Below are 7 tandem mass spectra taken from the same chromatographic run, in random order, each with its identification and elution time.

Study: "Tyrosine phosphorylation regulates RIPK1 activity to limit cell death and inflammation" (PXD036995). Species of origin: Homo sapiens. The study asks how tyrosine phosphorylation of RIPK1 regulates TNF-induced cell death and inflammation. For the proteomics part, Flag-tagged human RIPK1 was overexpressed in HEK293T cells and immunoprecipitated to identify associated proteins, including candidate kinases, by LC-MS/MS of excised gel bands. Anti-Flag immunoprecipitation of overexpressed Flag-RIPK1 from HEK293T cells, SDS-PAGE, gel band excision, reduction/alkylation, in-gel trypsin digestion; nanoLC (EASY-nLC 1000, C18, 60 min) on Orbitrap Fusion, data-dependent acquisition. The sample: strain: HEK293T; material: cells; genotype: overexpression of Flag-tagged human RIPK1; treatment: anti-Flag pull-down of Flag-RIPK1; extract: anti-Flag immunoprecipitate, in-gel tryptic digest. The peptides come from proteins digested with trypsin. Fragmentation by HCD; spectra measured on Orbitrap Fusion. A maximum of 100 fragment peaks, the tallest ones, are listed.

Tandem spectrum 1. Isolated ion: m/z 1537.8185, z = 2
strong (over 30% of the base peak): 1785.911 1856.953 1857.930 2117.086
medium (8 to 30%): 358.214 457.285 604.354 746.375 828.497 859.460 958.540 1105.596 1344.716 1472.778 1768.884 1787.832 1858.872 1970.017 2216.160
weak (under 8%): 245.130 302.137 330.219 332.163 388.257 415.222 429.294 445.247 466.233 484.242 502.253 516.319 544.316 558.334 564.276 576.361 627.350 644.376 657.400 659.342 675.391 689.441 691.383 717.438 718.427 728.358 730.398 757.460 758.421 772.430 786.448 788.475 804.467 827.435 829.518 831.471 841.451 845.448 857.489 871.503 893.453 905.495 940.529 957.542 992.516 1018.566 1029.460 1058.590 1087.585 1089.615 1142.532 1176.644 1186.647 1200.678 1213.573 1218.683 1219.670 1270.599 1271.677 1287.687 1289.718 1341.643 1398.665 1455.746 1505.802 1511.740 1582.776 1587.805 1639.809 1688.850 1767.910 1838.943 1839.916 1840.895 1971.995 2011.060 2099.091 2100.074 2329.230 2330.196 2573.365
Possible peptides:
* TAELSPFIVFIAPTDQGTQTEALQQLQK [firm, 99%]
Fragment annotation:
m/z 1785.911: y16
m/z 1856.953: y17
m/z 2117.086: y19
m/z 1970.017: y18
m/z 2216.160: y20
m/z 358.214: int. PFI
m/z 859.460: b8
m/z 1105.596: b10
m/z 1472.778: y13
m/z 604.354: int. PFIVF
m/z 1768.884: y16-NH3
m/z 828.497: y7
m/z 457.285: int. PFIV
m/z 1344.716: y12
m/z 746.375: b7
m/z 1058.590: y9
m/z 757.460: y6
m/z 717.438: int. PFIVFI
m/z 644.376: y5
m/z 502.253: b5
m/z 1839.916: y17-NH3
m/z 1455.746: y13-NH3
m/z 245.130: int. PF
m/z 1767.910: y16-H2O
m/z 841.451: b8-H2O
m/z 1218.683: b11
m/z 957.542: y8
m/z 1838.943: y17-H2O
m/z 1587.805: y14
m/z 1087.585: b10-H2O
m/z 516.319: y4
m/z 1287.687: y11
m/z 484.242: b5-H2O
m/z 728.358: b7-H2O
m/z 445.247: int. LSPF
m/z 302.137: b3
m/z 2573.365: y23
m/z 1289.718: b12
m/z 2100.074: b20-H2O
m/z 388.257: y3
m/z 1688.850: y15
m/z 1186.647: y10
m/z 332.163: int. SPF
m/z 831.471: a8
m/z 2329.230: y21
m/z 627.350: y5-NH3
m/z 415.222: b4
m/z 1200.678: b11-H2O
m/z 2099.091: y19-H2O
m/z 893.453: y16++
RT (min): 102.9

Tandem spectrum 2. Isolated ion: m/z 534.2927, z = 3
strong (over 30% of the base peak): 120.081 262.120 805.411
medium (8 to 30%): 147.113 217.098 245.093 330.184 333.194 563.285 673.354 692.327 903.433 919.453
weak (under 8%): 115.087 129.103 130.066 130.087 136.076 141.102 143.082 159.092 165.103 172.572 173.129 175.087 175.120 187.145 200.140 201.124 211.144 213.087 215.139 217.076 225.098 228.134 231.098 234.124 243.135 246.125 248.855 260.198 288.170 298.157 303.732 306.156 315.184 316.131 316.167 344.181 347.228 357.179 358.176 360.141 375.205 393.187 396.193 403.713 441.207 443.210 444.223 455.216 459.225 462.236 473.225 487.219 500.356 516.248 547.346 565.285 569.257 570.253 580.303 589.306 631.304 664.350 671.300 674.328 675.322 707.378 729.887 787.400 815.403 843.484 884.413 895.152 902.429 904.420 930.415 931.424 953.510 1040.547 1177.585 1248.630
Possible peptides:
* AALPAHSFVC[Carbamidomethyl]SLSLK [firm, 99%]
Fragment annotation:
m/z 120.081: immonium F
m/z 147.113: y1
m/z 673.354: y12++
m/z 129.103: y1-H2O
m/z 1040.547: y9
m/z 130.087: y1-NH3
m/z 589.306: y10++
m/z 143.082: b2
m/z 115.087: a2
m/z 707.378: y6
m/z 953.510: y8
m/z 729.887: y13++
m/z 664.350: y12-H2O++
m/z 580.303: y10-H2O++
m/z 306.156: int. PAH
m/z 347.228: y3
m/z 547.346: y5
m/z 393.187: int. PAHS
m/z 260.198: y2
Probably mixed in: FNLETEWK/2 at m/z 533.77, with b2 262.120, y2 333.194, b3 375.205, y3 462.236, y4 563.285, y5 692.327, y6 805.411, y7 919.453
RT (min): 56.4

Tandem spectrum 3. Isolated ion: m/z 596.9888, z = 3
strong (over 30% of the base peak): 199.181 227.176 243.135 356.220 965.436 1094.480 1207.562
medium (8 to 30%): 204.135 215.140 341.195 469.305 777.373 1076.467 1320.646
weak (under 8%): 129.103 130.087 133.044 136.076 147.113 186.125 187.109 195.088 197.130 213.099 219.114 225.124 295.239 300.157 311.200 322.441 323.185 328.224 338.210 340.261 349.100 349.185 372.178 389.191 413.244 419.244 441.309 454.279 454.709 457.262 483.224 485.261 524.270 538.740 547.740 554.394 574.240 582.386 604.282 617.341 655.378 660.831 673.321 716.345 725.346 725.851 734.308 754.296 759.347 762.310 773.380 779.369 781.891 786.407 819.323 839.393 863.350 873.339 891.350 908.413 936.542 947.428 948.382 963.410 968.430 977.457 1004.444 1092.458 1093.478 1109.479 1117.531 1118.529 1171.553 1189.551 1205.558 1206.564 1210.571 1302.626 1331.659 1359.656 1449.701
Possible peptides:
* IILEIIEGMC[Carbamidomethyl]YLHGK [firm, 99%]
Fragment annotation:
m/z 199.181: a2
m/z 243.135: int. LE
m/z 1094.480: y9
m/z 965.436: y8
m/z 227.176: b2
m/z 356.220: int. ILE
m/z 1207.562: y10
m/z 215.140: int. LE-CO
m/z 341.195: y3
m/z 777.373: y6
m/z 204.135: y2
m/z 469.305: b4
m/z 1076.467: y9-H2O
m/z 1320.646: y11
m/z 454.279: y4
m/z 908.413: y7
m/z 604.282: y10++
m/z 617.341: y5
m/z 660.831: y11++
m/z 441.309: a4
m/z 547.740: y9++
m/z 485.261: int. EIIE
m/z 781.891: y13++
m/z 538.740: y9-H2O++
m/z 300.157: int. IEG
m/z 725.851: y12++ iso1
m/z 338.210: int. ILE-H2O
m/z 340.261: b3
m/z 323.185: y3-H2O
m/z 582.386: b5
m/z 483.224: y8++
m/z 195.088: int. HG
m/z 129.103: y1-H2O
m/z 725.346: y12++
m/z 186.125: y2-H2O
m/z 147.113: y1
m/z 716.345: y12-H2O++
m/z 1449.701: y12
m/z 136.076: immonium Y
m/z 133.044: immonium C(cam)
m/z 389.191: y6++
m/z 1189.551: y10-H2O
m/z 130.087: y1-NH3
m/z 773.380: y13-NH3++
m/z 554.394: a5
m/z 187.109: y2-NH3
m/z 349.100: int. GMC[Carbamidomethyl]
m/z 225.124: int. LE-H2O
m/z 1302.626: y11-H2O
m/z 454.709: y7++
RT (min): 94.5

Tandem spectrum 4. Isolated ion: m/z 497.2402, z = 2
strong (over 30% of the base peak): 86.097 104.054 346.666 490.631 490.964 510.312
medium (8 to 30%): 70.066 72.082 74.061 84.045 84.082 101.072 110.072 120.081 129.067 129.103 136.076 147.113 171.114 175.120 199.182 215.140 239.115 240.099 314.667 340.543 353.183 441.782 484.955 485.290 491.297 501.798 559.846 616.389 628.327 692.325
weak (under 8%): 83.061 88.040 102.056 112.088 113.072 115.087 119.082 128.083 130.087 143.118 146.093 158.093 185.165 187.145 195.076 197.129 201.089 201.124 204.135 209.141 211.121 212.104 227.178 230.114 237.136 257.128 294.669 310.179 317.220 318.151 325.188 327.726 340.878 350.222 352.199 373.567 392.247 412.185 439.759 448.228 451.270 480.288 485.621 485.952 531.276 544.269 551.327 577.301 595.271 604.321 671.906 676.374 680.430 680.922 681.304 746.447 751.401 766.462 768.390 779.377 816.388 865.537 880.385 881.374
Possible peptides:
* LGMPM[Oxidation]C[Carbamidomethyl]LR [firm, 99%]
Fragment annotation:
m/z 86.097: immonium L/I
m/z 104.054: immonium M
m/z 346.666: y5++
m/z 692.325: y5
m/z 175.120: y1
m/z 628.327: y5-CH4SO
m/z 70.066: immonium P
m/z 171.114: b2
m/z 314.667: y5-CH4SO++
m/z 143.118: a2
m/z 880.385: y7
m/z 816.388: y7-CH4SO
m/z 412.185: y6++
m/z 595.271: y4
m/z 112.088: immonium R-NH3
m/z 531.276: y4-CH4SO
m/z 158.093: y1-NH3
RT (min): 41.7

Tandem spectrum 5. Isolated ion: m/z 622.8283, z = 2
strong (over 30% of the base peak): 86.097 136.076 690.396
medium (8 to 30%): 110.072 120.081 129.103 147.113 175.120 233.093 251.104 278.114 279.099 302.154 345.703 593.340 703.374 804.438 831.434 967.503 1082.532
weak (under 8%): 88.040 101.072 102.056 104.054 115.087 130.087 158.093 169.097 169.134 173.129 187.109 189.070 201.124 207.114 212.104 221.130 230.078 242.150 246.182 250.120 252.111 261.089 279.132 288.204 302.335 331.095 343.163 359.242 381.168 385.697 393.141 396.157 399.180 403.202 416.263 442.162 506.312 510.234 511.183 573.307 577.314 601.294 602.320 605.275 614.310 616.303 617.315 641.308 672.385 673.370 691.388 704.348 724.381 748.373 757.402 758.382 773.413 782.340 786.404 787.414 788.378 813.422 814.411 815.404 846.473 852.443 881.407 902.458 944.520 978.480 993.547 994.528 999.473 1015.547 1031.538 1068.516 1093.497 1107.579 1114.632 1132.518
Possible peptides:
* HNFPALFGDVK [firm, 99%]
Fragment annotation:
m/z 86.097: immonium L/I
m/z 110.072: immonium H
m/z 129.103: y1-H2O
m/z 120.081: immonium F
m/z 147.113: y1
m/z 252.111: b2
m/z 846.473: y8
m/z 246.182: y2
m/z 993.547: y9
m/z 381.168: b3-H2O
m/z 130.087: y1-NH3
m/z 999.473: b9
m/z 399.180: b3
m/z 1107.579: y10
m/z 88.040: immonium D
m/z 614.310: precursor-NH3++
Probably mixed in: YDYNPSFAIR/2 at m/z 623.30, with y1 175.120, b2 279.099, y2 288.204, y3 359.242, b3 442.162, y4 506.312, y5 593.340, y6 690.396, y7 804.438, y8 967.503, y9 1082.532
RT (min): 54.8

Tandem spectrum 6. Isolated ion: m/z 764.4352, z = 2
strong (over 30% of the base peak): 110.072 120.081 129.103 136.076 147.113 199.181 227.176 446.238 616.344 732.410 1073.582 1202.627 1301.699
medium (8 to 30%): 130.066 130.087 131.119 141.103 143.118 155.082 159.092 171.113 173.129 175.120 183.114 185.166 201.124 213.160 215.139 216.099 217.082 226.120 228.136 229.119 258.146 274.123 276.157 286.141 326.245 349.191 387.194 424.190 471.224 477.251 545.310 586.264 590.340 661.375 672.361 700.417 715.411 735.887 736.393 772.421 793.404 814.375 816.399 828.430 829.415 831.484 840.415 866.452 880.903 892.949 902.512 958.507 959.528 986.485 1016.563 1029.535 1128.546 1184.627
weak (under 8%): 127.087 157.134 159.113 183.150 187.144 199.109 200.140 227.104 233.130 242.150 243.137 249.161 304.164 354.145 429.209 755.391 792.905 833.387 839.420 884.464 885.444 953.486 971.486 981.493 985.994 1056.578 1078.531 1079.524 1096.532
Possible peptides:
* IIVEGGGAVAALQAMK [firm, 99%]
Fragment annotation:
m/z 227.176: b2
m/z 199.181: a2
m/z 1073.582: y12
m/z 129.103: y1-H2O
m/z 1202.627: y13
m/z 732.410: y7
m/z 147.113: y1
m/z 1301.699: y14
m/z 831.484: y8
m/z 1016.563: y11
m/z 959.528: y10
m/z 477.251: y4
m/z 661.375: y6
m/z 130.087: y1-NH3
m/z 326.245: b3
m/z 590.340: y5
m/z 286.141: int. VEG
m/z 902.512: y9
m/z 349.191: y3
m/z 1184.627: y13-H2O
m/z 228.136: int. GAV
m/z 242.150: int. AVA
RT (min): 68.5

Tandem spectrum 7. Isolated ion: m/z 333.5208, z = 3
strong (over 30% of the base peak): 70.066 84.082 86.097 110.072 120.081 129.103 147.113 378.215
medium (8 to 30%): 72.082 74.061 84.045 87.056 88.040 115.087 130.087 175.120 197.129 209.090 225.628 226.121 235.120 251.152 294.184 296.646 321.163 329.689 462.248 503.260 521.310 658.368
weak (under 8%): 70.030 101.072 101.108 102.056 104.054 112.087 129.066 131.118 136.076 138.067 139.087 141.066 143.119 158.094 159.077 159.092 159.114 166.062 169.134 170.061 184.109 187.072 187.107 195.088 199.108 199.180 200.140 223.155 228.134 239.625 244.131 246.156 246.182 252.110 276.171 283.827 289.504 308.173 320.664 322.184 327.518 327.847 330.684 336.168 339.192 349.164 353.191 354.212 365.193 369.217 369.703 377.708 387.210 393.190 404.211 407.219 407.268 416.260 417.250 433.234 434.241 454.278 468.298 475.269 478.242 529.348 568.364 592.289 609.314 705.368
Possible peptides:
* DKPHNIFK [firm, 99%]
Fragment annotation:
m/z 129.103: y1-H2O
m/z 86.097: immonium L/I
m/z 84.082: immonium K-NH3
m/z 147.113: y1
m/z 110.072: immonium H
m/z 70.066: immonium P
m/z 378.215: y6++
m/z 120.081: immonium F
m/z 130.087: y1-NH3
m/z 88.040: a1
m/z 294.184: y2
m/z 235.120: int. PH
m/z 329.689: y5++
m/z 226.121: b2-H2O
m/z 74.061: y1++
m/z 521.310: y4
m/z 296.646: b5++
m/z 658.368: y5
m/z 462.248: int. PHNI
m/z 87.056: immonium N
m/z 349.164: int. PHN
m/z 327.847: precursor-NH3+++
m/z 200.140: int. NI-CO
m/z 244.131: b2
m/z 228.134: int. NI
m/z 478.242: b4
m/z 592.289: b5
m/z 239.625: b4++
m/z 365.193: int. HNI
m/z 101.108: immonium K
m/z 369.703: y6-NH3++
m/z 609.314: int. PHNIF
m/z 276.171: y2-H2O
m/z 407.268: y3
m/z 252.110: int. HN
m/z 705.368: b6
m/z 327.518: precursor-H2O+++
m/z 353.191: b6++
RT (min): 28.7